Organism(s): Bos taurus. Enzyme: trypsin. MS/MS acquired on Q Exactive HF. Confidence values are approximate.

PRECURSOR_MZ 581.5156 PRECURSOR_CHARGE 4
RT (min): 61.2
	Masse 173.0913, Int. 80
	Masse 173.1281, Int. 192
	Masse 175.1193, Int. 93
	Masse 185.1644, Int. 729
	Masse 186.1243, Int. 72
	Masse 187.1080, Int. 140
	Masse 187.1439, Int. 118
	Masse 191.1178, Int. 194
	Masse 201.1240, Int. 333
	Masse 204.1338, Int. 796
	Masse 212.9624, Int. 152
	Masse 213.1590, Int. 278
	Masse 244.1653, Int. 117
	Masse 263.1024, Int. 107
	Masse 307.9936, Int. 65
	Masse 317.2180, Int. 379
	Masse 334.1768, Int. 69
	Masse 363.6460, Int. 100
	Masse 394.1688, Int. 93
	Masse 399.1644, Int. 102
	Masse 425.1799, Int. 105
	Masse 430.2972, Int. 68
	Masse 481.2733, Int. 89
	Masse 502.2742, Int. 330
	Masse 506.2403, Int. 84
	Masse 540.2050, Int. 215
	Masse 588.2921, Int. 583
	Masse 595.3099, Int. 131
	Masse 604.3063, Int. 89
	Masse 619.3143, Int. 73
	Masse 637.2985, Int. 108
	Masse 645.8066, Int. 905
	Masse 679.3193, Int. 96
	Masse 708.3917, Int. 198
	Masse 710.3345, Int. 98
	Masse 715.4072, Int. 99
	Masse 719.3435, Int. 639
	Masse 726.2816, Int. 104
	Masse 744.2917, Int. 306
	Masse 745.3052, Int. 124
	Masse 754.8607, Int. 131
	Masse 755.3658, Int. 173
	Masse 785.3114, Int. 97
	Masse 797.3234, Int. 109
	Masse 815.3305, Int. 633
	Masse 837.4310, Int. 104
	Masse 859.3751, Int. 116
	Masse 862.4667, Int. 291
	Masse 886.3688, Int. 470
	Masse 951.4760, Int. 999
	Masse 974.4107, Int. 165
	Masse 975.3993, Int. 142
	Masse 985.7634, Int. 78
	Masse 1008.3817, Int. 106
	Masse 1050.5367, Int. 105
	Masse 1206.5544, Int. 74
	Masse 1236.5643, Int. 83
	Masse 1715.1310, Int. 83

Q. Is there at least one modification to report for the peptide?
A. Nope.

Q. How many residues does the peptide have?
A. 22 amino acid residues.

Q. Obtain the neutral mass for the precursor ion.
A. The calculation (m/z − 1.00728) × 4 returns 2322.033 Da.

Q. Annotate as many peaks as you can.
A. 204.1338 y2 +GK | 317.2180 y3 +L | 430.2972 y4 +I | 502.2742 y9++ | 588.2921 y11++ +GD | 645.8066 y12++ +D | 719.3435 y13++ +F | 754.8607 y14++ +A | 679.3193 y19+++ | 425.1799 b4 | 540.2050 b5 +D | 744.2917 b7 +FG | 815.3305 b8 +A | 886.3688 b9 +A | 186.1243 y2-H2O | 187.1080 y2-NH3 | 637.2985 y12-NH3++ | 710.3345 y13-H2O++ | 726.2816 b7-H2O | 363.6460 b7-H2O++ | 797.3234 b8-H2O | 399.1644 b8-H2O++ | 263.1024 internal-DF | 755.3658 y14++ iso1

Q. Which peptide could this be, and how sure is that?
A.
1. TGEHDFGAAFDGDGDRNMILGK: 99%

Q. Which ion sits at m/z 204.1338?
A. The ion y2 accounts for m/z 204.1338: the last 2 residues (GK), charge 1+.

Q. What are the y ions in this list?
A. y2, y3, y4, y9, y11, y12, y13, y14 and y19.

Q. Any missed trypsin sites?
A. Yes; the enzyme missed 1, after R16.